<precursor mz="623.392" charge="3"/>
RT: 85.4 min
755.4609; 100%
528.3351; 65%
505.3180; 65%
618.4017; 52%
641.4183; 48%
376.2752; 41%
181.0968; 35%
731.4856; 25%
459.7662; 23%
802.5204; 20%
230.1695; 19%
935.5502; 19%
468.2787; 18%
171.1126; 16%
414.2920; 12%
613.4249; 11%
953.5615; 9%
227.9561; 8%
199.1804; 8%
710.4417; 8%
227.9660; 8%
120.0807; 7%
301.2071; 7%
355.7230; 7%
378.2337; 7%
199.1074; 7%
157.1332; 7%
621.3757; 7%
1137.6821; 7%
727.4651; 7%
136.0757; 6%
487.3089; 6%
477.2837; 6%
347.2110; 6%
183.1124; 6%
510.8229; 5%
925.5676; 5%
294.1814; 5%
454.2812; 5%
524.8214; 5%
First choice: [+229.1629]-ALNLNPTLALIEK[+229.1629]
Match probability: 0.99
Observed mass: 1867.154 Da
Ions assigned: 171.1126: internal-PT-CO | 181.0968: internal-PT-H2O | 199.1074: internal-PT | 230.1695: whole tag | 301.2071: b1 | 376.2752: y1 | 414.2920: b2 | 487.3089: y2-H2O | 505.3180: y2 | 528.3351: b3 | 613.4249: a4 | 618.4017: y3 | 641.4183: b4 | 727.4651: a5 | 731.4856: y4 | 755.4609: b5 | 802.5204: y5 | 925.5676: a7 | 935.5502: b7-H2O | 953.5615: b7 | 1137.6821: b9

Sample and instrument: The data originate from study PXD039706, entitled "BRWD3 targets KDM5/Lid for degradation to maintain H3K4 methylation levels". The sample was prepared from Drosophila melanogaster. The protein sample was treated with trypsin for digestion. Acquired on Orbitrap Fusion with HCD.